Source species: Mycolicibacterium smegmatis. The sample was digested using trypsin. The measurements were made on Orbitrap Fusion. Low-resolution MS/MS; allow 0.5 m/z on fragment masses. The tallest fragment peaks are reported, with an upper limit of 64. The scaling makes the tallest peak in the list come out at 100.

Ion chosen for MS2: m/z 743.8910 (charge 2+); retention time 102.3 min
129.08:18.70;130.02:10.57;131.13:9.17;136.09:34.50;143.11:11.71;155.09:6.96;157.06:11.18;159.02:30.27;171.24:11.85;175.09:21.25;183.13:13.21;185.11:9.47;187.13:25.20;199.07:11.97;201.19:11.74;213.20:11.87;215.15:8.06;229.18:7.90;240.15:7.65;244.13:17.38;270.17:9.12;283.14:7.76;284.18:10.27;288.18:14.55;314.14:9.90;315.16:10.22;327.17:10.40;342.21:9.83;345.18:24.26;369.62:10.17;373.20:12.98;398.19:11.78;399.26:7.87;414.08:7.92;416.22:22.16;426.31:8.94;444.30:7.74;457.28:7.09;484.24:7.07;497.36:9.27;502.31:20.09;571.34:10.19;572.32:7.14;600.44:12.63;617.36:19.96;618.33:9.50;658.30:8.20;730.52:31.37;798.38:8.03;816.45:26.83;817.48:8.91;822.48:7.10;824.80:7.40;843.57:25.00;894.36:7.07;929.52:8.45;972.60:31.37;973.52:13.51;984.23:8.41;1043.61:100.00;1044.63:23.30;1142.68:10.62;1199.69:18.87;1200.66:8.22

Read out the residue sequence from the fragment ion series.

In neutral form, the 2+ precursor at m/z 743.8910 has a mass of 1485.767 Da.

y ladder from the C-terminus, baseline water + proton = 19.018:
y1 175.09: +156.07 = R
y3 373.20: +198.11 = a gap that could be P + T, or V + V
y4 502.31: +129.11 = E
y5 617.36: +115.05 = D
y6 730.52: +113.16 = L/I
y7 843.57: +113.05 = L/I
y8 972.60: +129.03 = E
y9 1043.61: +71.01 = A
y10 1142.68: +99.07 = V
y11 1199.69: +57.01 = G
What remains between the final y ion and the whole peptide (MH+)? 287.08 = a gap that could be M + R, or T + W

In the b series, reading runs from the N-terminus and begins at a proton (1.007):
b2 159.02: +158.01 = a gap that could be A + S, or G + T
b3 288.18: +129.16 = E
b4 345.18: +57.00 = G
b5 444.30: +99.12 = V

Putting the steps together: (158.01 Da)EGVAELLDE(198.11 Da)R. This is not a full sequence. Mass does not tell L from I, so L stands for either.

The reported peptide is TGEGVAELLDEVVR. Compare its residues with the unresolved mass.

Gap 158.01 -> TG (158.069)
Gap 198.11 -> VV (198.137)
Calculated mass 1485.767 Da; observed 1485.767 Da.

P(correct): 99%
Marked peaks: y9 (1043.61) | y6 (730.52) | y8 (972.60) | b2 (159.02) | y7 (843.57) | b4 (345.18) | y9 iso1 (1044.63) | a5 (416.22) | y1 (175.09) | y4 (502.31) | y5 (617.36) | y11 (1199.69) | b3 (288.18) | y8 iso1 (973.52) | y3 (373.20) | y1-H2O (157.06) | y10 (1142.68) | b4-H2O (327.17) | y5 iso1 (618.33) | b6-H2O (497.36) | b3-H2O (270.17) | b5-H2O (426.31) | y11 iso1 (1200.66) | b5 (444.30) | y4-H2O (484.24)